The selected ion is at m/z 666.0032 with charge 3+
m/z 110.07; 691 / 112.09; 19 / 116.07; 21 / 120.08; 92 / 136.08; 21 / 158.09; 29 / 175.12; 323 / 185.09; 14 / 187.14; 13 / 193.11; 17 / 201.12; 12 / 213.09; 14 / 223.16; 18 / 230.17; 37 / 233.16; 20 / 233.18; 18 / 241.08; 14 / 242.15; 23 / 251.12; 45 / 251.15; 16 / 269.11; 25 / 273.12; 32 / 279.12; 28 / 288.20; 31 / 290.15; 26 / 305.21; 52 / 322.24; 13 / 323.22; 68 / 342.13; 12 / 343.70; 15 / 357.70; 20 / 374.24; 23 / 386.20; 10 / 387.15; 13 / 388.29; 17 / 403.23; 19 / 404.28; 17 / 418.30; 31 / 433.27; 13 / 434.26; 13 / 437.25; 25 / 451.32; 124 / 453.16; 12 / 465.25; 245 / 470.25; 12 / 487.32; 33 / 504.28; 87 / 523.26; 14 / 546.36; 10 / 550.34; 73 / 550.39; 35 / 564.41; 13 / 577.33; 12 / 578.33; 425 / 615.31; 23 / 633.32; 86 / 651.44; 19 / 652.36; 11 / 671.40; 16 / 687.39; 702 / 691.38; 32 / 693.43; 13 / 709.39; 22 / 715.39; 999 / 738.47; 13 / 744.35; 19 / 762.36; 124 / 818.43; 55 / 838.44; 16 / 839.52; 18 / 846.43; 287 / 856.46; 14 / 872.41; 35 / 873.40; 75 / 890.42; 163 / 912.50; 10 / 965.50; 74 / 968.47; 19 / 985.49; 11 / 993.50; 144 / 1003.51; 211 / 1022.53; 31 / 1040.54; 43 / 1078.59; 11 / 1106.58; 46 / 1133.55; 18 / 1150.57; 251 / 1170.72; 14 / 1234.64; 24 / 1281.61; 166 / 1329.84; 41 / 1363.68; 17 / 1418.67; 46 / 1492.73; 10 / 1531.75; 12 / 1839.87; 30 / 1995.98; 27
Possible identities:
#1 (tmtpro)-C(cam)LHMFLQEETIDR, 0.99
Elemental formula: C80[13C]7H139N21[15N]2O26S2 | Monoisotopic mass: 1994.9879 Da | Precursor error: -0.0 ppm | Bond coverage: 12 of 12 | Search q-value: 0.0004 | Source protein: Sorting nexin-12 (SNX12, A0A9F2KWH7) | Species: Python bivittatus | Residues whose order the peaks leave open: none
Fragment matches: 175.12: y1 +R; 290.15: y2 +D; 403.23: y3 +I; 504.28: y4 +T; 633.32: y5 +E; 762.36: y6 +E; 890.42: y7 +Q; 1003.51: y8 +L; 1150.57: y9 +F; 1281.61: y10 +M; 1418.67: y11 +H; 1531.75: y12 +L; 465.25: b1 +(tmtpro)-C(cam); 578.33: b2 +L; 715.39: b3 +H; 846.43: b4 +M; 993.50: b5 +F; 1106.58: b6 +L; 1234.64: b7 +Q; 1363.68: b8 +E; 1492.73: b9 +E; 158.09: y1-NH3; 273.12: y2-NH3; 386.20: y3-NH3; 615.31: y5-H2O; 744.35: y6-H2O; 872.41: y7-H2O; 873.40: y7-NH3; 985.49: y8-H2O; 1133.55: y9-NH3; 437.25: a1; 550.34: a2; 687.39: a3; 818.43: a4; 965.50: a5; 1078.59: a6; 1995.98: p; 223.16: internal LH-CO; 242.15: internal LQ; 251.12: internal MF-CO; 251.15: internal LH; 269.11: internal HM; 279.12: internal MF; 387.15: internal QEE; 110.07: imm(H); 112.09: imm(R-NH3); 120.08: imm(F); 305.21: intact tag

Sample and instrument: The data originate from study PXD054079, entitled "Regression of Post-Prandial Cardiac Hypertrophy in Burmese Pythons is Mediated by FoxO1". Organism: Python bivittatus. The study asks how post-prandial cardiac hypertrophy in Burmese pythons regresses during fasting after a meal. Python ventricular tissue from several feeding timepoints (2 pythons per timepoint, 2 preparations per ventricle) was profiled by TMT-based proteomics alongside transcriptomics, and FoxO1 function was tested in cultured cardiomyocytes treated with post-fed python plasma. Sample details: material: heart ventricle tissue; mixed: pooled feeding timepoints (TMT multiplex). Proteolysis: trypsin. For these measurements the instrument was Q Exactive HF-X. The peak lists were processed by MaxQuant, which moves fragments of known charge to their 1+ m/z.